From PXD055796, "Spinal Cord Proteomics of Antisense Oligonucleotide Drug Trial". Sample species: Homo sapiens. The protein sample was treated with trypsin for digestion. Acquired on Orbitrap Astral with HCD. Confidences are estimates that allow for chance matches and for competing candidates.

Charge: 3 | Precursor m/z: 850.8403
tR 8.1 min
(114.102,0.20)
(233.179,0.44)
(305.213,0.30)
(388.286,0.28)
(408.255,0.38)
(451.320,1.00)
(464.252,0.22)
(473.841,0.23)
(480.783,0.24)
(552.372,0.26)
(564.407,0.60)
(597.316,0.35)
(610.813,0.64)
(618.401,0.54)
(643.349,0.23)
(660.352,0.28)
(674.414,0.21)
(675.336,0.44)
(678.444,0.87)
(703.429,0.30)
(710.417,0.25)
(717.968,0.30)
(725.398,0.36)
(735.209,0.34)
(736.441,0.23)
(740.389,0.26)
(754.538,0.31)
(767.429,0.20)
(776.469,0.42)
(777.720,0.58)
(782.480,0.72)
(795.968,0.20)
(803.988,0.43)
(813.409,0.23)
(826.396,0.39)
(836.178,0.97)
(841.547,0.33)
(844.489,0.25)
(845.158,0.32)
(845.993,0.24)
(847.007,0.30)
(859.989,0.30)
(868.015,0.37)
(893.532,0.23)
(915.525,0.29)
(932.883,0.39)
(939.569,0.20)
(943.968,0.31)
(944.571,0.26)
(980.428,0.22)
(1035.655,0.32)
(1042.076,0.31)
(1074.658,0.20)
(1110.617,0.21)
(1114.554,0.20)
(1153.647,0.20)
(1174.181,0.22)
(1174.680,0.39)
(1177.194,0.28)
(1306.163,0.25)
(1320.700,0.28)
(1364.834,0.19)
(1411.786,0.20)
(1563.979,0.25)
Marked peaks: y1 +K(+304.21) at 451.320 | y2 +I at 564.407 | y3 +N at 678.444 | y4^2 +H at 408.255 | b5^2 at 618.401 | b6 +E at 1364.834 | b8^2 +IE at 803.988 | b4-NH3^2 at 552.372 | b6-NH3^2 at 674.414 | b9-NH3^2 at 859.989 | b12-NH3^2 at 1042.076 | precursor-NH3^3 at 845.158 | cleaved tag at 305.213
Top candidate: (+304.21)-K(+304.21)R(+0.98)ILDEIEEHNIK(+304.21) (confidence 0.85)
Modified residues: a TMTpro tag on the N-terminus, a TMTpro tag on K1, citrullination on R2 and a TMTpro tag on K13
Formula: C95[13C]21H195N23[15N]6O33
Theoretical neutral mass: 2549.4999 Da
Error: -0.3 ppm
Explained intensity: 26%
Backbone bonds with an ion: 7 of 12
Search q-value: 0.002
Protein match: Septin-2 (SEPTIN2, Q15019)
Organism: Homo sapiens